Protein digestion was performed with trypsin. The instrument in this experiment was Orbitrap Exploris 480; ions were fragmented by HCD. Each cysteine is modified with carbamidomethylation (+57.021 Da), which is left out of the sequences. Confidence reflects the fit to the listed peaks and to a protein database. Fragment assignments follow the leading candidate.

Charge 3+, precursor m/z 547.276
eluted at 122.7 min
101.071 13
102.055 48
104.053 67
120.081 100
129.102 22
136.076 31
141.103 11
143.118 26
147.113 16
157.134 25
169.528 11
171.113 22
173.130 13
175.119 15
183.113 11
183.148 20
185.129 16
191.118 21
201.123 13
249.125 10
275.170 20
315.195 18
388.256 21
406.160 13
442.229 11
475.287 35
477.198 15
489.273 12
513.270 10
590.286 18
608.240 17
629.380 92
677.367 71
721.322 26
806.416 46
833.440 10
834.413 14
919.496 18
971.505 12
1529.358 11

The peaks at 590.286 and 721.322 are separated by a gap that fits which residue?
It works out to 131.036, which fits methionine (M) (residue mass 131.040).

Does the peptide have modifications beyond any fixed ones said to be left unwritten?
No, none to report.

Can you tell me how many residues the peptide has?
15 residues.

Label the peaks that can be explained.
102.055 imm. E, 104.053 imm. M, 120.081 imm. F, 129.102 y1-H2O, 143.118 internal LG-CO, 147.113 y1, 157.134 a2, 171.113 internal LG, 185.129 b2, 201.123 y2-NH3, 275.170 y3, 388.256 y4, 406.160 internal FEE, 475.287 y5, 477.198 internal AFEE, 590.286 b5, 677.367 y7, 721.322 b6, 806.416 y8, 834.413 b7, 919.496 y9

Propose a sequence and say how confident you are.
1. IAFEEMLEMASLGAK (confident)

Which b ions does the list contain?
b2, b5, b6 and b7.

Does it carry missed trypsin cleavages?
No missed sites.